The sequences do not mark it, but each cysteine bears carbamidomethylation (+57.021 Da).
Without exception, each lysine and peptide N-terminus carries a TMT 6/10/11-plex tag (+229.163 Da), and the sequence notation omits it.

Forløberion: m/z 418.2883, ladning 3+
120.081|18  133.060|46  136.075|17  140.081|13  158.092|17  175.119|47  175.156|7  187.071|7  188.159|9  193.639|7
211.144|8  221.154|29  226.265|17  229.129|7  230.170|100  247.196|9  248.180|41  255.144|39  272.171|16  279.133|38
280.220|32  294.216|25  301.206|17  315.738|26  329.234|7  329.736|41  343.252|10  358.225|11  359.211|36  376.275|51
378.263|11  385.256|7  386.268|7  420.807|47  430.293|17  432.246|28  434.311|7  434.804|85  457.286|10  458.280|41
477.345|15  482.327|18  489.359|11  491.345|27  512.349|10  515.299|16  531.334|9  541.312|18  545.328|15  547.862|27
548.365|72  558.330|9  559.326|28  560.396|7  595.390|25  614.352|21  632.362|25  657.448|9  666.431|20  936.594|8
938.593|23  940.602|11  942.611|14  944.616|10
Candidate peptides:
1. KAPLLPR | 0.99
Precursor mass error: -0.2 ppm | Protein's organism: Homo sapiens | Neutral mass: 1251.843 Da
Assignments:
120.081|18(unknown)  133.060|46(unknown)  136.075|17(unknown)  140.081|13(unknown)  158.092|17(y1-NH3)  175.119|47(y1)  175.156|7(unknown)  187.071|7(unknown)  188.159|9(unknown)  193.639|7(unknown)
211.144|8(unknown)  221.154|29(unknown)  226.265|17(unknown)  229.129|7(unknown)  230.170|100(tag ion)  247.196|9(unknown)  248.180|41(unknown)  255.144|39(y2-NH3)  272.171|16(y2)  279.133|38(unknown)
280.220|32(unknown)  294.216|25(b1 2+)  301.206|17(unknown)  315.738|26(unknown)  329.234|7(unknown)  329.736|41(b2 2+)  343.252|10(unknown)  358.225|11(unknown)  359.211|36(unknown)  376.275|51(unknown)
378.263|11(b3 2+)  385.256|7(y3)  386.268|7(unknown)  420.807|47(unknown)  430.293|17(unknown)  432.246|28(unknown)  434.311|7(unknown)  434.804|85(b4 2+)  457.286|10(unknown)  458.280|41(unknown)
477.345|15(unknown)  482.327|18(unknown)  489.359|11(unknown)  491.345|27(b5 2+)  512.349|10(unknown)  515.299|16(unknown)  531.334|9(unknown)  541.312|18(unknown)  545.328|15(unknown)  547.862|27(unknown)
548.365|72(unknown)  558.330|9(unknown)  559.326|28(unknown)  560.396|7(unknown)  595.390|25(y5)  614.352|21(unknown)  632.362|25(unknown)  657.448|9(unknown)  666.431|20(y6)  936.594|8(unknown)
938.593|23(unknown)  940.602|11(unknown)  942.611|14(unknown)  944.616|10(unknown)

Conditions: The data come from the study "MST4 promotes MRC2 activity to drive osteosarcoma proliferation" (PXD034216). The sample was taken from Homo sapiens. Conditions of this sample: strain: SaOS-2; material: osteosarcoma cells; tmt mix: MST4 overexpression and empty vector control, three replicates each. The digestion used trypsin. Acquired on Orbitrap Fusion with HCD.